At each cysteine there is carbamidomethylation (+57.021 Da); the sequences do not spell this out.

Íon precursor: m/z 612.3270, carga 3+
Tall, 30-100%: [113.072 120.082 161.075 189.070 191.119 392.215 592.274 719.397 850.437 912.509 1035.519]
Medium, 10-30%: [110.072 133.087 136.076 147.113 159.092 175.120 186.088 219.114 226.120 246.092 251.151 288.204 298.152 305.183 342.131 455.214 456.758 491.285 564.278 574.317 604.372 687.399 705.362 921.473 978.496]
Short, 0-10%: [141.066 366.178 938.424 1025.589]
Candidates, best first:
1. FAPEDIHIPQIYVHR: good, 90%
PTMs: none; Elemental formula: C86H127N23O22; Error: +3.6 ppm; Intensity explained: 41%; Bonds covered: 6 of 14; Source protein: Succinyl-CoA:3-ketoacid coenzyme A transferase 1, mitochondrial (OXCT1, P55809); Location: 254-268; Protein's organism: Homo sapiens; Measured neutral mass: 1833.959 Da
Peak assignments:
110.072 imm H
120.082 imm F
136.076 imm Y
175.120 y1+
191.119 a2+
219.114 b2+
298.152 b3-H2O+
342.131 internal PED
366.178 internal DIH
455.214 internal PEDI
456.758 y7++
574.317 y4+
592.274 internal PEDIH
687.399 y5+
705.362 internal PEDIHI
912.509 y7+
1025.589 y8+

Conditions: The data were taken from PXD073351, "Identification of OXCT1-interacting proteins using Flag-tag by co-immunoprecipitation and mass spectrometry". Taxon: Homo sapiens. Sample details: strain: Huh7; material: cells; extract: Flag immunoprecipitate, in-gel trypsin digest. Digest: trypsin. How were the spectra acquired? On Q Exactive HF-X, using HCD.